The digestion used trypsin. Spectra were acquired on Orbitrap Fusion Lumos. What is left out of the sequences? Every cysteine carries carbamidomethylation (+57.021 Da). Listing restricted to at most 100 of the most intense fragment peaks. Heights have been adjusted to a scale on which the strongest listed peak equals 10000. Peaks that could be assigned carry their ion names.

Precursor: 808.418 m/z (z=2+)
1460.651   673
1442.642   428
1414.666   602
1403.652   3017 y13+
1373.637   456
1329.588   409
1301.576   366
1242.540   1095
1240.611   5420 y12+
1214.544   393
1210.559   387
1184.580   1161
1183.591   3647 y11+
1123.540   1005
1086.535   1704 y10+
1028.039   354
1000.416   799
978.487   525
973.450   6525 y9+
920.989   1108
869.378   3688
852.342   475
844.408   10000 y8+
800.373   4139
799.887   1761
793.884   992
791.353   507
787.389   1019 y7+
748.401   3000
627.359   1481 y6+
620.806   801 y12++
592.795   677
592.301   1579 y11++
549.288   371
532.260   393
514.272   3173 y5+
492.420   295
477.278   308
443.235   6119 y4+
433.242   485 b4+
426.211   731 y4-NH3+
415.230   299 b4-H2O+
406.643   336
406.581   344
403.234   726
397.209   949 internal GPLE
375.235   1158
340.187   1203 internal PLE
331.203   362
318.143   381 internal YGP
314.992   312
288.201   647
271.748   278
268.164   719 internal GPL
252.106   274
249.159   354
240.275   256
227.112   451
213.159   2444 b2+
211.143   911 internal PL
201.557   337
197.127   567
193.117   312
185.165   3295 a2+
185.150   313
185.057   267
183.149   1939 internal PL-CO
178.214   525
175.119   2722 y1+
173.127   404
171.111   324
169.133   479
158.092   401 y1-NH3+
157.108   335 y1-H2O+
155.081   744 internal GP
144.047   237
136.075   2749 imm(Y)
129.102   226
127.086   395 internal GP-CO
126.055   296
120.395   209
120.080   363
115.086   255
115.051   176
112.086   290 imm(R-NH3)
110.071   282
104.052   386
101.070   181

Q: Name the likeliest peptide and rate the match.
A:
1. VLYGPLEGCLAPNGR (0.99)

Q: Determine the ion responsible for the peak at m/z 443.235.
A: m/z: 443.235 | Ion: y4+ | Description: the last 4 residues (PNGR), charge 1+

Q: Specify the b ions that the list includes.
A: b2 and b4.

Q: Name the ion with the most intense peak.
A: The m/z 844.408 peak is y8+, meaning the last 8 residues (GCLAPNGR), charge 1+.

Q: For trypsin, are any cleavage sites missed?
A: There are none.